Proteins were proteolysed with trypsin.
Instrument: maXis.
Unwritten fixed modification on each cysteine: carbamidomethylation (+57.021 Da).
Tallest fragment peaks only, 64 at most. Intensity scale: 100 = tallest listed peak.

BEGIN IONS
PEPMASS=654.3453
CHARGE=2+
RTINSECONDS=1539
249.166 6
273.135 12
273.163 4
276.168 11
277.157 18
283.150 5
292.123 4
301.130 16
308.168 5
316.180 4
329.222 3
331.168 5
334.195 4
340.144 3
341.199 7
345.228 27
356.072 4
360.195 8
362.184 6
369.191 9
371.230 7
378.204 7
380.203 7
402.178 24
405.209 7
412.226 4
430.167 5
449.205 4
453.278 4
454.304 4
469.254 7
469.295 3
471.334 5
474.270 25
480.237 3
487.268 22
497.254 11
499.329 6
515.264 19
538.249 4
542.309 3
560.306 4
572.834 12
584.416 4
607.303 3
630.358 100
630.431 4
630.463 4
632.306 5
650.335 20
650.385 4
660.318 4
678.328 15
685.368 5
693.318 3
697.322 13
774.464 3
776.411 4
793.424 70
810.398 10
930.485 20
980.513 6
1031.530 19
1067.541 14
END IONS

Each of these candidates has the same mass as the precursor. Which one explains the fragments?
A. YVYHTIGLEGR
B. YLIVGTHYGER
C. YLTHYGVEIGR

Pick C, YLTHYGVEIGR. b and y ions matched: 1 for A, 2 for B and 10 for C.

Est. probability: 99%
Labelled peaks:
630.358	y6
793.424	y7
345.228	y3
474.270	y4
402.178	internal-THY
487.268	a4
650.335	a5
930.485	y8
515.264	b4
1031.530	y9
277.157	b2
301.130	internal-HY
678.328	b5
273.135	internal-HY-CO
497.254	b4-H2O
360.195	b3-H2O
378.204	b3
660.318	b5-H2O
449.205	internal-YGVE